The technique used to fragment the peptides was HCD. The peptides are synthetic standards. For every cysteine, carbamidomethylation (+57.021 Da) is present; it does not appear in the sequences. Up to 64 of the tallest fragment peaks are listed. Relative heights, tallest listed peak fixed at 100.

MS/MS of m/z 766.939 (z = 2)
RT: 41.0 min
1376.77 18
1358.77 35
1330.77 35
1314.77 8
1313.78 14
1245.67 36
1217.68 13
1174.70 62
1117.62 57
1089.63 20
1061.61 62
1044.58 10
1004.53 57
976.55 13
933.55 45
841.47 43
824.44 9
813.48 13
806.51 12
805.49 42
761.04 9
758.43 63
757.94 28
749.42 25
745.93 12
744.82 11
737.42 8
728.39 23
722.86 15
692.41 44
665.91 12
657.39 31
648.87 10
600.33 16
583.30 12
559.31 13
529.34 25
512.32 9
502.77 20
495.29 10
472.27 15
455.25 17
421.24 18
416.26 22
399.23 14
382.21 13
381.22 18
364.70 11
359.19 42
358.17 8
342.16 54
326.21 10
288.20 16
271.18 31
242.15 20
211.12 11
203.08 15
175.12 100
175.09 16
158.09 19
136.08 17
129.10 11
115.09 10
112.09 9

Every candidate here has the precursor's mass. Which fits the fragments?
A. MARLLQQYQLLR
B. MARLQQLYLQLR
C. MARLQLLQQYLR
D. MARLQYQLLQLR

B = MARLQQLYLQLR. The b and y ions that match come to 17 for A, 23 for B, 13 for C and 20 for D.

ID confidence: 99%
Fragment ions:
Imm-R-17	112.09
Imm-Y	136.08
y1-17	158.09
a2	175.09
y1	175.12
b2	203.08
internal LQ	242.15
y2-17	271.18
y2	288.20
b3-17	342.16
b3	359.19
b6^2+	364.70
y3-17	399.23
y3	416.26
b7^2+	421.24
b4-17	455.25
b4	472.27
b8^2+	502.77
y4-17	512.32
y4	529.34
b9^2+	559.31
b5-17	583.30
b5	600.33
y10-17^2+	657.39
y5	692.41
b6	728.39
p-18^2+	757.94
p-17^2+	758.43
y6	805.49
a7	813.48
b7-17	824.44
b7	841.47
y7	933.55
b8	1004.53
y8-17	1044.58
y8	1061.61
a9	1089.63
b9	1117.62
y9	1174.70
a10	1217.68
b10	1245.67
a11	1330.77
b11	1358.77